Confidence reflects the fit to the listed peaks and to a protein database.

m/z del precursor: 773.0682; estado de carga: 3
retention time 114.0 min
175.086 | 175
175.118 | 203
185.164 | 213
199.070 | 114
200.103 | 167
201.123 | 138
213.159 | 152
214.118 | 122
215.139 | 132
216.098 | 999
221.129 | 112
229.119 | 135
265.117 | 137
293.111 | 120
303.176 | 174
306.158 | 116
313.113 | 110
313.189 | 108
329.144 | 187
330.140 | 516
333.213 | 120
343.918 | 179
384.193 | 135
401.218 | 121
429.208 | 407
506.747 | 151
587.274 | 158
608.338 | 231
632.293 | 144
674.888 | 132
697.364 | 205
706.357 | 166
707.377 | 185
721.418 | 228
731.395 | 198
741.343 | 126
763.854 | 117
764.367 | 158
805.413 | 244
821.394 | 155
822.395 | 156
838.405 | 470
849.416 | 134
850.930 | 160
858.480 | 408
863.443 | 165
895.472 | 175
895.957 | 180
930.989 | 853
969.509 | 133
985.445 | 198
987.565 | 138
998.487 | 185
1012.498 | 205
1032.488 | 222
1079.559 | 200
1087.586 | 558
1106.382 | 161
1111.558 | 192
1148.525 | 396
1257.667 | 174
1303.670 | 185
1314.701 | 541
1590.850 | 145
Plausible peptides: {"NTNVVAQEFGGITQHIGAFSVK": "very strong, 99%"}
Mods: none
Monoisotopic mass: 2316.1862 Da
Matched intensity: 40%
Backbone bonds with an ion: 11 of 21
Identified fragments: 216.098: b2; 1087.586: y10; 1314.701: y13; 330.140: b3; 838.405: b8-H2O; 858.480: y8; 429.208: b4; 608.338: y6; 721.418: y7; 731.395: y14 2+; 329.144: internal AQE; 895.472: y17 2+; 850.930: y16-H2O 2+; 969.509: y9-NH3; 333.213: y3; 199.070: b2-NH3; 313.113: b3-NH3; 313.189: internal NVV

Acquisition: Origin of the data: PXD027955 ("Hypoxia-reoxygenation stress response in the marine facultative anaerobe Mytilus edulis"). The origin of the sample is Mytilus edulis. Sample details: material: digestive gland mitochondria; extract: phosphoprotein enrichment; treatment: hypoxia-reoxygenation (10 min anoxia, 15 min reoxygenation). For digestion, trypsin was used. Data were collected on Q Exactive.